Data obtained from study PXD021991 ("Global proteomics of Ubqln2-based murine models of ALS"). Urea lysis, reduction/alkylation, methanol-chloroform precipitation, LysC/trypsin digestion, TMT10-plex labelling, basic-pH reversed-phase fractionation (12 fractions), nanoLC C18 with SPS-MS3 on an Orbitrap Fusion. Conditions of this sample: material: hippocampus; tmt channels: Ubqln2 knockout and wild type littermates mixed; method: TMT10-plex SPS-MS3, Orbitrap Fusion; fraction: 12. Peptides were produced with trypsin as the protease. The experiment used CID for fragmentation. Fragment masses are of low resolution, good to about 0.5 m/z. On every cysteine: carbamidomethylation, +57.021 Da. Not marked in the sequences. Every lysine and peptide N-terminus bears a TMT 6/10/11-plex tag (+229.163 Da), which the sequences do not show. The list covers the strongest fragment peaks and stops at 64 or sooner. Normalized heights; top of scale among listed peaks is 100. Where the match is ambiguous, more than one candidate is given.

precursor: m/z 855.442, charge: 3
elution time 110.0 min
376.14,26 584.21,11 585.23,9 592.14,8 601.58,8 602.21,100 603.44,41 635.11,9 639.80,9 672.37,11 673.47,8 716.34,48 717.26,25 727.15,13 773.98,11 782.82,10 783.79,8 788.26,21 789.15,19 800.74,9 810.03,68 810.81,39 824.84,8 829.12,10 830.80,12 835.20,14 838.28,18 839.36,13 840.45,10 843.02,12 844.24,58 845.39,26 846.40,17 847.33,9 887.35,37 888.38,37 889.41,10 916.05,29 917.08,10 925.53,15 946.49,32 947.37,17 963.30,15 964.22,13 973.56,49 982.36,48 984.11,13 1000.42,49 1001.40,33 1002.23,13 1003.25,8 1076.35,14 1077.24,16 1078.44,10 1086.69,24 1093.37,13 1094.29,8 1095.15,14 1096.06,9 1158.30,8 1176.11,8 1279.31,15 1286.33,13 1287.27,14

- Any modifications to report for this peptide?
  Nope.

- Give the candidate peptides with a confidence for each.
  CDSPVVLGTQGQFTENPEK (firm)

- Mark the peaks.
  376.14 y1 | 592.14 b3 | 602.21 y3 | 639.80 y9 2+ | 672.37 b11 2+ | 716.34 y4 | 717.26 y4 13C | 773.98 y12-H2O 2+ | 782.82 y12 2+ | 788.26 b5 | 810.03 b13 2+ | 845.39 y5 | 846.40 y5 13C | 887.35 b6 | 916.05 b15-H2O 2+ | 946.49 y6 | 947.37 y6 13C | 982.36 b16 2+ | 1000.42 b7 | 1001.40 b7 13C | 1093.37 y7 | 1094.29 y7 13C | 1095.15 b18 2+

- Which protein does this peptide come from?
  Protein phosphatase 1 regulatory subunit 3F (Ppp1r3f, Q9JIG4, Mus musculus), residues 626 to 644.